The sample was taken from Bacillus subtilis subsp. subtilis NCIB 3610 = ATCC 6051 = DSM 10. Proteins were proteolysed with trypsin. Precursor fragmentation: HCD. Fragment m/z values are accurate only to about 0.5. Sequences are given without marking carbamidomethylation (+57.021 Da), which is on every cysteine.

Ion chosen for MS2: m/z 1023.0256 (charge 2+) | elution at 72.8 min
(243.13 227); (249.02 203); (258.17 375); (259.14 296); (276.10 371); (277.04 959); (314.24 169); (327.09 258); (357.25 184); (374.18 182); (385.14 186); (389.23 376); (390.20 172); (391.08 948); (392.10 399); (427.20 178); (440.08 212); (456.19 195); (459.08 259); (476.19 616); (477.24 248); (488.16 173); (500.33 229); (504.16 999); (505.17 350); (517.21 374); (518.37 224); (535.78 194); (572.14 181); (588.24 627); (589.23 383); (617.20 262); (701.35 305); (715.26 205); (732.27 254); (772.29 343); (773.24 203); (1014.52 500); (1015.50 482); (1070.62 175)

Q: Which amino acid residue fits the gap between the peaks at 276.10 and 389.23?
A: The observed gap, 113.13, agrees with the residue mass of leucine or isoleucine (L/I), 113.08.

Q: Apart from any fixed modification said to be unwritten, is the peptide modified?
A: Yes (oxidation on M1).

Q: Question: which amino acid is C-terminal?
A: Lysine, i.e. K.

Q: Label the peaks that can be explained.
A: 276.10 is y2 +EK | 389.23 is y3 +I | 517.21 is y4 +Q | 588.24 is y5 +A | 701.35 is y6 +L | 772.29 is y7 +A | 1014.52 is y9 +NQ | 277.04 is b2 +M(ox)E | 391.08 is b3 +N | 504.16 is b4 +I | 617.20 is b5 +L | 732.27 is b6 +D | 374.18 is b3-NH3 | 715.26 is b6-NH3 | 249.02 is a2 | 476.19 is a4 | 505.17 is b4 isotope | 773.24 is y7 isotope

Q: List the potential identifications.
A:
* M(ox)ENILDLWNQALAQIEK [very high]

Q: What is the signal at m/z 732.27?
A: At m/z 732.27 the ion is b6, which denotes the first 6 residues (MENILD), charge 1+.

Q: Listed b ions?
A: b2, b3, b4, b5 and b6.